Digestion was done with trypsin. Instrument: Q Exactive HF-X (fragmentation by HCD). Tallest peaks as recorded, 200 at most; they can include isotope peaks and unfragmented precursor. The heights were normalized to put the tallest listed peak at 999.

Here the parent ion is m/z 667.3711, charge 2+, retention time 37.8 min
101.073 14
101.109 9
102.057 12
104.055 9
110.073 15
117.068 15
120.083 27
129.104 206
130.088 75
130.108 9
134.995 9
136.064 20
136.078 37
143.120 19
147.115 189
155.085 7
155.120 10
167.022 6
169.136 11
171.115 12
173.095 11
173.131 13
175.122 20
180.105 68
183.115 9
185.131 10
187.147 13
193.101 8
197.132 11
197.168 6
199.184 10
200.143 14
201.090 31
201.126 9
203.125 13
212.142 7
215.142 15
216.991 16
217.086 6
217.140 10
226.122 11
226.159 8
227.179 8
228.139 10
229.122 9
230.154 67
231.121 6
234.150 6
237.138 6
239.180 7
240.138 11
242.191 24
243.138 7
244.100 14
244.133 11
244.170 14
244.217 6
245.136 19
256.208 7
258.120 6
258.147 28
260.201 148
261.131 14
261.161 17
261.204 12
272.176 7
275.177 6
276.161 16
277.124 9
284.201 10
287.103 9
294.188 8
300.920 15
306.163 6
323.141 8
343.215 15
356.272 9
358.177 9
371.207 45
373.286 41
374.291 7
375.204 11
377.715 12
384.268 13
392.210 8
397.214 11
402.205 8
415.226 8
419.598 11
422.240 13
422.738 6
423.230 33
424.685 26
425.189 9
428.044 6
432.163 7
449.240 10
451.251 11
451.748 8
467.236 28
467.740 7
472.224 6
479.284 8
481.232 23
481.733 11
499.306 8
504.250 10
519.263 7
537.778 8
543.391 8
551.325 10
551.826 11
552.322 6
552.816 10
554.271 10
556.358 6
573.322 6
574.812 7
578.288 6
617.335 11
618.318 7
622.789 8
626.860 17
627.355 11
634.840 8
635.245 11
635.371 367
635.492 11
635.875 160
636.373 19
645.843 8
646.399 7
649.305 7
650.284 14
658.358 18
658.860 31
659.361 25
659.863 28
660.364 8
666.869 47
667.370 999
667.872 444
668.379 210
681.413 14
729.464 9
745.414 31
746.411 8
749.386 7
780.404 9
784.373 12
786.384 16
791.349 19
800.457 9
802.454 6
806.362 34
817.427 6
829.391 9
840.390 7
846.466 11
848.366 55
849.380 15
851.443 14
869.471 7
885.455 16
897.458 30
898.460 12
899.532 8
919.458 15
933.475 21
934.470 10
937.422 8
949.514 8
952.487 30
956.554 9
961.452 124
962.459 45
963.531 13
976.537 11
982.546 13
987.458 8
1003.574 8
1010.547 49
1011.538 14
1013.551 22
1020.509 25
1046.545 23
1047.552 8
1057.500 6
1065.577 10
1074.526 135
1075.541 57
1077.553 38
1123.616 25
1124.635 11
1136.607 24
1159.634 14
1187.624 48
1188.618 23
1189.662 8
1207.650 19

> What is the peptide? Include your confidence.
RVDM[Oxidation]SGEGIILK
ID confidence: secure
Close rivals: none found

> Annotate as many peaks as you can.
101.11  K immonium
102.06  E immonium
104.06  M immonium
129.10  y1-H2O
130.09  y1-NH3
130.11  y1-H2O M+1
147.12  y1
242.19  y2-H2O
260.20  y2
261.20  y2 M+1
284.20  int. GII
323.14  b6-NH3 2+
343.22  a3
371.21  b3
373.29  y3
374.29  y3 M+1
424.69  b8 2+
425.19  b8 2+ M+1
472.22  b9-H2O 2+
481.23  b9 2+
481.73  b9 2+ M+1
537.78  b10 2+
543.39  y5
635.37  prec-CH4SO 2+
635.88  prec-CH4SO 2+ M+1
636.37  prec-CH4SO 2+ M+2
658.36  prec-H2O 2+
658.86  prec-NH3 2+
659.36  prec-NH3 2+ M+1
659.86  prec-NH3 2+ M+2
660.36  prec-NH3 2+ M+3
667.37  prec 2+
667.87  prec 2+ M+1
668.38  prec 2+ M+2
729.46  y7
784.37  b8-CH4SO
791.35  b7
848.37  b8
897.46  b9-CH4SO
898.46  b9-CH4SO M+1
899.53  y9-CH4SO
961.45  b9
962.46  b9 M+1
963.53  y9
1046.55  a10
1047.55  a10 M+1
1057.50  b10-NH3
1074.53  b10
1159.63  a11
1187.62  b11
1188.62  b11 M+1

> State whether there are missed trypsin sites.
The missed-cleavage count is 1, with no cut after R1.

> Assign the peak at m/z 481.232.
The m/z 481.232 peak is b9 2+, meaning the first 9 residues (RVDMSGEGI), charge 2+.

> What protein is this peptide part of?
DUF2187 domain-containing protein (BTBSAS_40124, A0A1D2K490, Brochothrix thermosphacta), residues 21 to 32.

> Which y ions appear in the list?
y1, y2, y3, y5, y7 and y9.